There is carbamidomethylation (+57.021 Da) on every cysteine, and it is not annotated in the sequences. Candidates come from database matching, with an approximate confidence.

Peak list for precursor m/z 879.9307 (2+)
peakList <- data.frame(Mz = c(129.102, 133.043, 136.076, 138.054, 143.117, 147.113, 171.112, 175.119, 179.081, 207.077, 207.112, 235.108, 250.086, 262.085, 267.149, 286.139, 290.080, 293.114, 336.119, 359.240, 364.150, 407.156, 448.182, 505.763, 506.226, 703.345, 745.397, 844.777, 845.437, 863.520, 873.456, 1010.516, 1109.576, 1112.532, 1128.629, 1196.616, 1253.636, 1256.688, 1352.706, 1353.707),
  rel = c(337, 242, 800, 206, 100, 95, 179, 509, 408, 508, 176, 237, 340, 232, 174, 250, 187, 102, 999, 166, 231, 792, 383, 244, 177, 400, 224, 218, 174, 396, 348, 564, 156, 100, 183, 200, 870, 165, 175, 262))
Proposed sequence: (carb)-YEAVGSVHQAWEAIR
Probability correct: 99%
PTMs: carbamylation on the N-terminus
Molecular formula: C78H115N23O24
Theoretical neutral mass: 1757.8485 Da
Error: -1.0 ppm
Bond coverage: 11 of 14
Species: Homo sapiens
Residues the ladder does not order: A10-E12, A13-I14
What each peak is:
y1	175.119
y3	359.240
y6	745.397
y7	873.456
y8	1010.516
y8²⁺	505.763
y9	1109.576
y10	1196.616
y11	1253.636
y12	1352.706
b1	207.077
b2	336.119
b3	407.156
b4	506.226
a1	179.081
int. AV-CO	143.117
int. AV	171.112
Imm-Y	136.076
y12 isotope	1353.707

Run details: The biological source of the sample is Homo sapiens. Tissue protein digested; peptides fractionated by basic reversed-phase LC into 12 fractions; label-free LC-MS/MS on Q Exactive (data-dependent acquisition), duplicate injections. The sample: material: lung tissue; clinical group: lung squamous cell carcinoma tumor; method: label-free LC-MS/MS, Q Exactive, basic reversed-phase fractionation; fraction: bRPLC fraction 01. Digestion protease: trypsin. Dissociation method: HCD.